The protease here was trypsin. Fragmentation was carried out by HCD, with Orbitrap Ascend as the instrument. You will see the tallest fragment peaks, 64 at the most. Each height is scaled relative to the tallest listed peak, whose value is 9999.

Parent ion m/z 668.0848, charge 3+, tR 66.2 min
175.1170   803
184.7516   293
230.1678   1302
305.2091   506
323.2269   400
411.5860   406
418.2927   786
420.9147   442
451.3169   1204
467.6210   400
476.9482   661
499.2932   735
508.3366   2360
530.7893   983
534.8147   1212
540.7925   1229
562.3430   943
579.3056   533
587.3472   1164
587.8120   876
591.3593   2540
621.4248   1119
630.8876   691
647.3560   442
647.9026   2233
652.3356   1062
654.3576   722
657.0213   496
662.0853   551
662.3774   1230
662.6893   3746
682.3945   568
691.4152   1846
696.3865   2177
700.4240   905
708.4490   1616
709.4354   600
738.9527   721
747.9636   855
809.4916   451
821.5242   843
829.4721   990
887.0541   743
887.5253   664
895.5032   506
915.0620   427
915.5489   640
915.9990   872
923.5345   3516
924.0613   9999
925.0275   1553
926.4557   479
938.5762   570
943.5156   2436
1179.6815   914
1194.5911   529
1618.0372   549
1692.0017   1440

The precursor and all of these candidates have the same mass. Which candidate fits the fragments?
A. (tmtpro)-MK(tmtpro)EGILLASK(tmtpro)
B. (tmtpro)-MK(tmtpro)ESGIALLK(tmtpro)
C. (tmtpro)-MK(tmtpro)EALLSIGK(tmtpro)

Answer: C
In terms of matched b and y ions, the counts are 1 for A, 1 for B and 9 for C.

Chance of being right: 99%
Assigned peaks:
451.3169,y1
499.2932,b3^2+
508.3366,y2
534.8147,b4^2+
591.3593,b5^2+
621.4248,y3
647.9026,b6^2+
662.0853,prec-H2O^3+
691.4152,b7^2+
708.4490,y4
738.9527,b8-H2O^2+
747.9636,b8^2+
821.5242,y5
Probably co-isolated: (tmtpro)-LYDLNHNEIGELIR [z=3] - y1 175.1170, y5 587.3472, b3 696.3865, y7 829.4721, y8 943.5156